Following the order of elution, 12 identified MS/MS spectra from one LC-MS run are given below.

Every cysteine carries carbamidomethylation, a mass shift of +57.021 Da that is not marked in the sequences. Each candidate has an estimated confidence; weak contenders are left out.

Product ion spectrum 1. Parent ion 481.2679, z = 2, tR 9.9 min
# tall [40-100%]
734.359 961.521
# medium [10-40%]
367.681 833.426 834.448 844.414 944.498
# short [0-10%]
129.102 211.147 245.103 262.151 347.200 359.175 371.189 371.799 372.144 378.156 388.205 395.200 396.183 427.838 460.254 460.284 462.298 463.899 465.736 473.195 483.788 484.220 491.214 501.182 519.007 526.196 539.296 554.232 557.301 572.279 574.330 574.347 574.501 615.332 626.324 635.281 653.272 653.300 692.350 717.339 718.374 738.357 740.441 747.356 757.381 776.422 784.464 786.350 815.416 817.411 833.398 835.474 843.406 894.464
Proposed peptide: KVCNLTAR
Match probability: 99%
Modified residues: only the fixed ones
Annotated peaks:
| m/z | ion |
|---|---|
| 347.200 | y3 |
| 460.284 | y4 |
| 574.330 | y5 |
| 734.359 | y6 |
| 367.681 | y6++ |
| 833.426 | y7 |
| 388.205 | b3 |
| 615.332 | b5 |
| 557.301 | y5-NH3 |
| 717.339 | y6-NH3 |
| 359.175 | y6-NH3++ |
| 815.416 | y7-H2O |
| 211.147 | b2-NH3 |
| 961.521 | precursor |

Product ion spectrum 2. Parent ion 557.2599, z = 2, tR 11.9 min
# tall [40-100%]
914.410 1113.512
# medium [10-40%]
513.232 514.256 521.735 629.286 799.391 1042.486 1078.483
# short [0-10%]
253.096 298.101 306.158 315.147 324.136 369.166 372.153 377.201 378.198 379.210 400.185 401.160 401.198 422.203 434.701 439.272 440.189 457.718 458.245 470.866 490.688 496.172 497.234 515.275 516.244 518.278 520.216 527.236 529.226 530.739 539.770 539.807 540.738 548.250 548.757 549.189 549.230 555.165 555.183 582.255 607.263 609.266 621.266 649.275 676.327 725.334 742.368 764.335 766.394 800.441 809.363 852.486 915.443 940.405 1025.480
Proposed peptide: AQDGIDHAMR
Match probability: 99%
Modified residues: none
Annotated peaks:
| m/z | ion |
|---|---|
| 306.158 | y2 |
| 377.201 | y3 |
| 514.256 | y4 |
| 629.286 | y5 |
| 315.147 | y5++ |
| 742.368 | y6 |
| 799.391 | y7 |
| 914.410 | y8 |
| 457.718 | y8++ |
| 1042.486 | y9 |
| 521.735 | y9++ |
| 372.153 | b4 |
| 369.166 | b7++ |
| 497.234 | y4-NH3 |
| 725.334 | y6-NH3 |
| 513.232 | y9-NH3++ |
| 298.101 | b3-NH3 |
| 582.255 | b6-H2O |
| 548.250 | precursor-H2O++ |
| 548.757 | precursor-NH3++ |
| 1113.512 | precursor |
| 253.096 | int DH |

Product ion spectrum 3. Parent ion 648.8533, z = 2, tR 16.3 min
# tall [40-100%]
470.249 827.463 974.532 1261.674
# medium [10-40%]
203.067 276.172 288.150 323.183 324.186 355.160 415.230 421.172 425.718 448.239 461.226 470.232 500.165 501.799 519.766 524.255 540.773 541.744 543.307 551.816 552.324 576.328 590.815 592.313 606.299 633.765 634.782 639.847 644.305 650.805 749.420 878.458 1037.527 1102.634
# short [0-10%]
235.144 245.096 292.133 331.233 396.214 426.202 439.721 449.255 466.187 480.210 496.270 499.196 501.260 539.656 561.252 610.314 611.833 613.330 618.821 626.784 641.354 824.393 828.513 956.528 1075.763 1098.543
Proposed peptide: GHKFPQEAAALK
Match probability: 99%
Modified residues: none
Annotated peaks:
| m/z | ion |
|---|---|
| 331.233 | y3 |
| 827.463 | y8 |
| 974.532 | y9 |
| 1102.634 | y10 |
| 551.816 | y10++ |
| 323.183 | b3 |
| 470.249 | b4 |
| 1037.527 | b10 |
| 956.528 | y9-H2O |
| 543.307 | y10-NH3++ |
| 611.833 | y11-NH3++ |
| 639.847 | precursor-H2O++ |
| 355.160 | int PQE |
| 426.202 | int PQEA |
Likely interfering peptide: EAGYETATTTVR (2+, m/z 649.82): b4 421.172, y7 749.420, y8 878.458, y10 1098.543

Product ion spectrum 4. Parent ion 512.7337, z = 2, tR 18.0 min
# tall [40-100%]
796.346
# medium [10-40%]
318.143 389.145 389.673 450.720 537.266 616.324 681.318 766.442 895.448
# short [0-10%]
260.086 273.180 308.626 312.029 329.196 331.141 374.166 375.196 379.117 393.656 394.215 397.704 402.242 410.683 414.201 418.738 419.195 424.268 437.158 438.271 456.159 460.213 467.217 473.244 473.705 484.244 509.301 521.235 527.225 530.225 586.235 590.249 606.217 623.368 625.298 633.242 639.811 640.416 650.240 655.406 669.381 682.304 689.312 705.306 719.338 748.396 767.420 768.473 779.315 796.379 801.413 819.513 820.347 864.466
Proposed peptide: DIDGSFNEK
Match probability: 90%
Modified residues: none
Annotated peaks:
| m/z | ion |
|---|---|
| 537.266 | y4 |
| 681.318 | y6 |
| 796.346 | y7 |
| 779.315 | y7-NH3 |
| 389.673 | y7-H2O++ |
| 260.086 | int DGS |

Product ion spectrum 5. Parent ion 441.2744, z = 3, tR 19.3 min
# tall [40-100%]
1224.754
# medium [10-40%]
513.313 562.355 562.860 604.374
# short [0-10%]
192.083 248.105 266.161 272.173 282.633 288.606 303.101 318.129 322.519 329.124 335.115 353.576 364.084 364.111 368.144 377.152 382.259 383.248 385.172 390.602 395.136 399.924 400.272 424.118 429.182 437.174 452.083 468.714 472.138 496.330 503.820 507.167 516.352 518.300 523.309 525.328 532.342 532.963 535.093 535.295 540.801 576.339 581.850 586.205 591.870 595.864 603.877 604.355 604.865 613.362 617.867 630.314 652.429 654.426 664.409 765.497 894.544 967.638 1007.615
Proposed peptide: PTVNQLIRKPR
Match probability: 85%
Also possible: anything else [15%]
Modified residues: none
Annotated peaks:
| m/z | ion |
|---|---|
| 272.173 | y2 |
| 400.272 | y3 |
| 562.355 | y9++ |
| 1224.754 | y10 |
| 382.259 | y3-H2O |
| 383.248 | y3-NH3 |
| 652.429 | y5-NH3 |
| 765.497 | y6-NH3 |
| 1007.615 | y8-NH3 |
| 603.877 | y10-H2O++ |
| 604.374 | y10-NH3++ |
| 562.860 | y9++ 13C |

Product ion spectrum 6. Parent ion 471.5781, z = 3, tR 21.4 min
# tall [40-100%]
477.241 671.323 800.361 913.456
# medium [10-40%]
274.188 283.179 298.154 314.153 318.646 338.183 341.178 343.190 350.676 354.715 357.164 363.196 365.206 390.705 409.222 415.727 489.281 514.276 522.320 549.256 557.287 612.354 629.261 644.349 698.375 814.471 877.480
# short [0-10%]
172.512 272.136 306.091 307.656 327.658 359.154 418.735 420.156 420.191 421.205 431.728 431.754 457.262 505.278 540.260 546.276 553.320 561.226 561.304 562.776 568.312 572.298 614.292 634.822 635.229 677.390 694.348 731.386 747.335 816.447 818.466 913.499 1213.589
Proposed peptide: EAVSLLEGHNSTR
Match probability: 99%
Modified residues: none
Annotated peaks:
| m/z | ion |
|---|---|
| 363.196 | y3 |
| 477.241 | y4 |
| 614.292 | y5 |
| 307.656 | y5++ |
| 671.323 | y6 |
| 800.361 | y7 |
| 913.456 | y8 |
| 557.287 | y10++ |
| 327.658 | y6-NH3++ |

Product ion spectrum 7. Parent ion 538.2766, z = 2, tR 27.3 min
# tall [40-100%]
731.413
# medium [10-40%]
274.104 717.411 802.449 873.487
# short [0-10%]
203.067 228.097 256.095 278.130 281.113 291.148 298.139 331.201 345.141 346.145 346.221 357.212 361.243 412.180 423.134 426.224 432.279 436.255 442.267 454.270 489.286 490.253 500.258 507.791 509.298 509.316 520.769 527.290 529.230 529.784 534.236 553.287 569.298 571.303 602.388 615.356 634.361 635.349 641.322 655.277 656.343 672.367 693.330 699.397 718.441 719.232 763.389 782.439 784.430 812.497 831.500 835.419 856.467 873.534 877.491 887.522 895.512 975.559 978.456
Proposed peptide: SDAAPSVLGMK
Match probability: 99%
Modified residues: none
Annotated peaks:
| m/z | ion |
|---|---|
| 634.361 | y6 |
| 731.413 | y7 |
| 802.449 | y8 |
| 873.487 | y9 |
| 203.067 | b2 |
| 274.104 | b3 |
| 345.141 | b4 |
| 529.230 | b6 |
| 856.467 | y9-NH3 |
| 256.095 | b3-H2O |
| 357.212 | int SVLG |
| 454.270 | int PSVLG |

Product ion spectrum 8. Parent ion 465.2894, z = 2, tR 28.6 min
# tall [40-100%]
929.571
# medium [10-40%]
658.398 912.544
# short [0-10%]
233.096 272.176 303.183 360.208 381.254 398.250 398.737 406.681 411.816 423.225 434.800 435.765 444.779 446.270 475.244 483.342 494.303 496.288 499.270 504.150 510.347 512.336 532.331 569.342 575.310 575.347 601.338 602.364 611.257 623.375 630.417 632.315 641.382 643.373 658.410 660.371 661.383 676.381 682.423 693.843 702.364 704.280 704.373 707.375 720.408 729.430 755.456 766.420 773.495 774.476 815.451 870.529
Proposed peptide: RIFVAAPR
Match probability: 90%
Modified residues: none
Annotated peaks:
| m/z | ion |
|---|---|
| 272.176 | y2 |
| 660.371 | y6 |
| 658.398 | b6 |
| 755.456 | b7 |
| 496.288 | y5-NH3 |
| 641.382 | b6-NH3 |
| 929.571 | precursor |

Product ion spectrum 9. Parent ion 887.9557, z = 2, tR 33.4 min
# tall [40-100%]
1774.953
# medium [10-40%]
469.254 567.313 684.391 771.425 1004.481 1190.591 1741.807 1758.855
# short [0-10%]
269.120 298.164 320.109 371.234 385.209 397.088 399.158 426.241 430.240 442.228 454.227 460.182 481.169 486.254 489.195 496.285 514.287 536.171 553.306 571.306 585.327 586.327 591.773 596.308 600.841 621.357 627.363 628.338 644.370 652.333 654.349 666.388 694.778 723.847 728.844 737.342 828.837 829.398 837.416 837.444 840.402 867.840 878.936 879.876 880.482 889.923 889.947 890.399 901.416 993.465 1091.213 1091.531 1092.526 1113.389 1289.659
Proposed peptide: AAIETVVSGPNYNLNGR
Match probability: 90%
Modified residues: none
Annotated peaks:
| m/z | ion |
|---|---|
| 1004.481 | y9 |
| 1091.531 | y10 |
| 1190.591 | y11 |
| 1289.659 | y12 |
| 385.209 | b4 |
| 486.254 | b5 |
| 585.327 | b6 |
| 684.391 | b7 |
| 771.425 | b8 |
| 567.313 | b6-H2O |
| 666.388 | b7-H2O |
| 1092.526 | y10 13C |

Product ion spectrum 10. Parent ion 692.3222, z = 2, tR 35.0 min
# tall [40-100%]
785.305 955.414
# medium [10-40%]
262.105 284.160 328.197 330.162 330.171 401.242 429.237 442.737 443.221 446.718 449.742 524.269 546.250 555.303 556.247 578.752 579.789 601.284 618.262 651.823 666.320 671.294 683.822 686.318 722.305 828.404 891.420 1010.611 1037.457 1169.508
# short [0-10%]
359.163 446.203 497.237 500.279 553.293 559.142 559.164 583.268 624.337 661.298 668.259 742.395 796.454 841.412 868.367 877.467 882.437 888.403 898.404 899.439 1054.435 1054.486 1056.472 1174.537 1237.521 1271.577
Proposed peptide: LTDVGIDDNFM[+15.9949]K
Match probability: 90%
Modified residues: oxidation on M11
Annotated peaks:
| m/z | ion |
|---|---|
| 785.305 | y6 |
| 898.404 | y7 |
| 955.414 | y8 |
| 1054.486 | y9 |
| 1169.508 | y10 |
| 330.162 | b3 |
| 429.237 | b4 |
| 1237.521 | b11 |
| 891.420 | y8-CH4SO |
| 1037.457 | y9-NH3 |
| 683.822 | precursor-NH3++ |

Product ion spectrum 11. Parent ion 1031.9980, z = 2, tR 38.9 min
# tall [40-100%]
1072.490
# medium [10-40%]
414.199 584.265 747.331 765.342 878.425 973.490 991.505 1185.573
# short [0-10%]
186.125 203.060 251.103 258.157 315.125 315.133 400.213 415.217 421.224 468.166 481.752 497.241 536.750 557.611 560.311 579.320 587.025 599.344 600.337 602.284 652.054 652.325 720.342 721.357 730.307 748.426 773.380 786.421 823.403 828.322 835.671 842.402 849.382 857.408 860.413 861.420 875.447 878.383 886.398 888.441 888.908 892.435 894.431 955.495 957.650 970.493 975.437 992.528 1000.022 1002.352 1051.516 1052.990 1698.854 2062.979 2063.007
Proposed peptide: DQAVTSYLLPPDTEAESAR
Match probability: 90%
Modified residues: none
Annotated peaks:
| m/z | ion |
|---|---|
| 878.383 | y8 |
| 975.437 | y9 |
| 1072.490 | y10 |
| 536.750 | y10++ |
| 1185.573 | y11 |
| 315.133 | b3 |
| 414.199 | b4 |
| 602.284 | b6 |
| 765.342 | b7 |
| 878.425 | b8 |
| 991.505 | b9 |
| 497.241 | b5-H2O |
| 584.265 | b6-H2O |
| 747.331 | b7-H2O |
| 860.413 | b8-H2O |
| 973.490 | b9-H2O |
| 2062.979 | precursor |
| 251.103 | int SY |

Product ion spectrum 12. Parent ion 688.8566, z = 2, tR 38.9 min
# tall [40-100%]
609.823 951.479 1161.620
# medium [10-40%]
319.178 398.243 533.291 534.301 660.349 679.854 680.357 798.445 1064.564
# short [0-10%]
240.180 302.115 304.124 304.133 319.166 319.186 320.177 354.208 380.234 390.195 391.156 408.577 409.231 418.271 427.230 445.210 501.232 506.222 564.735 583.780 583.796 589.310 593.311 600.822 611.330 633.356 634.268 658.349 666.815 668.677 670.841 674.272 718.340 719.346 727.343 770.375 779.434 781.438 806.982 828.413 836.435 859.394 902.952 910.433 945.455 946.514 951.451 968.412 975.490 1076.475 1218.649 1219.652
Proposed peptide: GTGPIDGFVDALSK
Match probability: 99%
Modified residues: none
Annotated peaks:
| m/z | ion |
|---|---|
| 418.271 | y4 |
| 533.291 | y5 |
| 779.434 | y7 |
| 951.479 | y9 |
| 1064.564 | y10 |
| 1161.620 | y11 |
| 1218.649 | y12 |
| 609.823 | y12++ |
| 660.349 | y13++ |
| 600.822 | y12-H2O++ |
| 727.343 | b8-H2O |
| 679.854 | precursor-H2O++ |
| 680.357 | precursor-H2O++ 13C |
| 1219.652 | y12 13C |

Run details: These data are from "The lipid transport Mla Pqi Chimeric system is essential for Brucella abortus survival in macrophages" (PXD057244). The sample analysed here came from Brucella abortus. Experimental condition: material: cell lysate; extract: Strep-tag affinity pull-down of MpcA (MagStrep XT beads). The sample was digested using trypsin. Spectra from timsTOF Pro.